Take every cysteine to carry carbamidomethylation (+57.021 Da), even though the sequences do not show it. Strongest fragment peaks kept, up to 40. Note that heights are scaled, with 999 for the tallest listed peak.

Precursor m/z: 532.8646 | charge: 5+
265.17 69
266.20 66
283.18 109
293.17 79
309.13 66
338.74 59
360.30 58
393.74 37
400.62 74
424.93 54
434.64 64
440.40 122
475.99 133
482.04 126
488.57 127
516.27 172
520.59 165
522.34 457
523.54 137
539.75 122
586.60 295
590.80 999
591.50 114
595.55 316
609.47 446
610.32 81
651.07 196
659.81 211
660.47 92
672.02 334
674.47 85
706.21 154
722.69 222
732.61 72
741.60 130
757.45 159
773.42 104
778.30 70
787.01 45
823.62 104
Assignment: HAVLHDEQTGETYTPLHHVPDQK(+8.01)
Probability correct: 90%
Elemental formula: C110[13C]6H174N32[15N]2O38
Calculated monoisotopic mass: 2659.2870 Da
Precursor error: -0.2 ppm
Explained intensity: 46%
Backbone bonds with an ion: 7 of 22
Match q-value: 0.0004
Precursor neutral mass: 2659.287 Da
Residues whose order the peaks leave open: H1-T9, P15-D21, Q22-K23
Assigned peaks:
265.17 69 y(2)-18
266.20 66 ?
283.18 109 y(2)
293.17 79 ?
309.13 66 ?
338.74 59 ?
360.30 58 ?
393.74 37 ?
400.62 74 ?
424.93 54 ?
434.64 64 ?
440.40 122 b(12)^3
475.99 133 ?
482.04 126 y(12)^3
488.57 127 ?
516.27 172 b(9)^2
520.59 165 ?
522.34 457 ?
523.54 137 ?
539.75 122 y(9)^2
586.60 295 ?
590.80 999 y(10)^2
591.50 114 ?
595.55 316 ?
609.47 446 b(11)^2
610.32 81 ?
651.07 196 ?
659.81 211 b(12)^2
660.47 92 ?
672.02 334 y(11)^2
674.47 85 ?
706.21 154 ?
722.69 222 y(12)^2 or b(19)^3
732.61 72 ?
741.60 130 ?
757.45 159 ?
773.42 104 ?
778.30 70 ?
787.01 45 y(13)^2
823.62 104 ?

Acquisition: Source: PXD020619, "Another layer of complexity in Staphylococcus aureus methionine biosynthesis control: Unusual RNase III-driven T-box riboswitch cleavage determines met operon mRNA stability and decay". Organism: Staphylococcus aureus subsp. aureus str. Newman. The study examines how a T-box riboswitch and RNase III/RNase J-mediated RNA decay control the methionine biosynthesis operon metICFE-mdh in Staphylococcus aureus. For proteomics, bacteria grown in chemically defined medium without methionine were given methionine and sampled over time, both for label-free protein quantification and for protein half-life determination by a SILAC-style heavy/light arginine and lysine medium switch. Glass-bead lysis, TCEP reduction, iodoacetamide alkylation, tryptic in-solution digest, C18 ZipTip desalting; nanoLC (20 cm C18, 180 min acetonitrile gradient) on Orbitrap Elite/Velos Pro, full scan at 60,000 resolution, top-20 CID MS/MS in ion trap. Experimental condition: strain: Newman; material: cells; medium: chemically defined medium without methionine; treatment: methionine addition after methionine deprivation; dose: 10 mM methionine. Proteins were cut into peptides with trypsin. MS2 resolution: low (0.5 m/z tolerance).